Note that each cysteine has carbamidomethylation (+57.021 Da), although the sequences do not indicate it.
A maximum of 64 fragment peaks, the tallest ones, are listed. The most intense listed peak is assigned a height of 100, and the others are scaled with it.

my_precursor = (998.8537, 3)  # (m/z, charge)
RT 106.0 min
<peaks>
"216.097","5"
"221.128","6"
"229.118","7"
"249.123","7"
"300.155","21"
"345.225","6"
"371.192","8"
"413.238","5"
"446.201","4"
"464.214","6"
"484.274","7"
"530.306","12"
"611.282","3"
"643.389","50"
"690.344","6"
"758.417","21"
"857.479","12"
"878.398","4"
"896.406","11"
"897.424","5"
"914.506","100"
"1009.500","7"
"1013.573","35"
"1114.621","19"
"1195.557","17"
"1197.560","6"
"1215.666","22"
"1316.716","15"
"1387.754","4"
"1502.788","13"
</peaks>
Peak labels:
* 216.097 = int SQ
* 221.128 = a2
* 229.118 = int DL
* 249.123 = b2
* 300.155 = int IAD
* 345.225 = y3
* 371.192 = int ADLA
* 413.238 = int DLIA
* 446.201 = b4-H2O
* 464.214 = b4
* 530.306 = y5
* 611.282 = b5
* 643.389 = y6
* 758.417 = y7
* 857.479 = y8
* 878.398 = b8-H2O
* 896.406 = b8
* 914.506 = y9
* 1009.500 = b9
* 1013.573 = y10
* 1114.621 = y11
* 1195.557 = b11
* 1215.666 = y12
* 1316.716 = y13
* 1387.754 = y14
* 1502.788 = y15
Best match: FTSQFGDLIADLAIDATTTVGVDLGQGLR (confidence 99%)
PTMs: none
Formula: C132H212N34O45
Calculated monoisotopic mass: 2993.5346 Da
Mass error: +1.6 ppm
Matched intensity: 95%
Bond coverage: 18 of 28
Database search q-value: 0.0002
Neutral mass: 2993.539 Da
Residues whose order the peaks leave open: F1-T2, S3-Q4, G6-L8, A10-D11, L12-I14, G25-Q26, G27-R29

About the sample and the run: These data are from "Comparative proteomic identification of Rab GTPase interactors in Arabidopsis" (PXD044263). Source organism: Arabidopsis thaliana. Liquid-grown seedling roots treated with NAA; DTSSP crosslinking, microsome solubilisation in CHAPS, anti-GFP magnetic bead co-IP; short SDS-PAGE, in-gel trypsin digestion; C18 nanoLC 60 min gradient, Q Exactive HF, top-12 HCD. Sample conditions: strain: Col-0; material: roots; treatment: naphthyl acetic acid; dose: 5 µM; time: 3 days after treatment (17 days growth); medium: 0.3x Murashige and Skoog, 1% sucrose, liquid; extract: anti-GFP co-immunoprecipitation of crosslinked microsomes. The proteins underwent trypsin digestion.